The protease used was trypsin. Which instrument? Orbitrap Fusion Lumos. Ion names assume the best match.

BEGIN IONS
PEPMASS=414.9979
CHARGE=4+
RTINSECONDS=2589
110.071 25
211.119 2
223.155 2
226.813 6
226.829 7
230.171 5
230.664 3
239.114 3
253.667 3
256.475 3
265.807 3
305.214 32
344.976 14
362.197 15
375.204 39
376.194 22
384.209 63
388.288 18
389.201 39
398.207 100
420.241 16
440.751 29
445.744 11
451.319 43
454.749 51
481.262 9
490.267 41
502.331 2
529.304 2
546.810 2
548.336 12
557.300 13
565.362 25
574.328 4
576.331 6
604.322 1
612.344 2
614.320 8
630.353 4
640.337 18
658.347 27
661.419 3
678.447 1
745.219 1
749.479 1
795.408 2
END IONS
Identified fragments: {"398.207": "b4^2", "454.749": "b5^2", "451.319": "y1", "490.267": "b6^2", "389.201": "b4-H2O^2", "305.214": "tag ion", "658.347": "b3", "565.362": "y2", "110.071": "immonium H", "640.337": "b3-H2O", "420.241": "b1", "557.300": "b2", "548.336": "y2-NH3", "445.744": "b5-H2O^2", "481.262": "b6-H2O^2", "630.353": "a3", "661.419": "y3-NH3", "265.807": "b4^3", "239.114": "int HT", "546.810": "b7^2", "529.304": "a2", "795.408": "b4", "211.119": "int HT-CO", "678.447": "y3", "749.479": "y4"}
Putative peptide: [TMTpro]-DHTHLALNK[TMTpro] (confident, 99%)
PTMs: a TMTpro tag on the N-terminus and a TMTpro tag on K9
Chemical formula: C61[13C]14H123N17[15N]4O20
Calculated monoisotopic mass: 1655.9604 Da
Error: +1.2 ppm
Share of listed intensity explained: 66%
Bond coverage: 8 of 8
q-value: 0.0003
Measured neutral mass: 1655.962 Da
Stretches of unproven order: none